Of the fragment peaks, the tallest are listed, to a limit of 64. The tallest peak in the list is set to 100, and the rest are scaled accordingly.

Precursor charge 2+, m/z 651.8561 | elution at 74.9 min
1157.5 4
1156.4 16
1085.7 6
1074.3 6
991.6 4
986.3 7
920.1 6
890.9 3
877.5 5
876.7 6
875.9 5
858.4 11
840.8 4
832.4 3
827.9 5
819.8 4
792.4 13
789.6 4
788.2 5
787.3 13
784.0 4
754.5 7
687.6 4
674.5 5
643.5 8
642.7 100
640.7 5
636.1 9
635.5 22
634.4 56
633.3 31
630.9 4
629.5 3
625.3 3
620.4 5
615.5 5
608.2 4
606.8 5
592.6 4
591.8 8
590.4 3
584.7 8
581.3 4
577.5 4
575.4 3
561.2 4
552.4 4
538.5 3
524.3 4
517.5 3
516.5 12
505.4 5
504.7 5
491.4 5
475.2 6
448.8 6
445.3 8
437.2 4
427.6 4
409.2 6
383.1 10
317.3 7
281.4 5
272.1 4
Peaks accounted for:
642.7  precursor-H2O 2+
1156.4  b11
792.4  y7
787.3  b7
516.5  y5
858.4  b8
383.1  b4
445.3  y4
317.3  y3
986.3  b9
1085.7  b10
788.2  b7 isotope
991.6  y9
1157.5  b11 isotope
517.5  y5 isotope
Suggested sequence: (pyro)-QTVAQYIAQVAK, secure
Chemical formula: C59H95N15O18
Calculated mass: 1301.6980 Da
Cleavages seen: 8 of 11
Protein match: Elongation factor Ts (tsf, A0A1M5YT49)
Location: 268-279
Order not shown by the fragments: Q1-V3, Y6-I7

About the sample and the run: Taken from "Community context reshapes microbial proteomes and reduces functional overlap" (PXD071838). Cleavage enzyme: trypsin. Fragmentation technique: CID. Expect fragment mass errors of up to 0.5 m/z.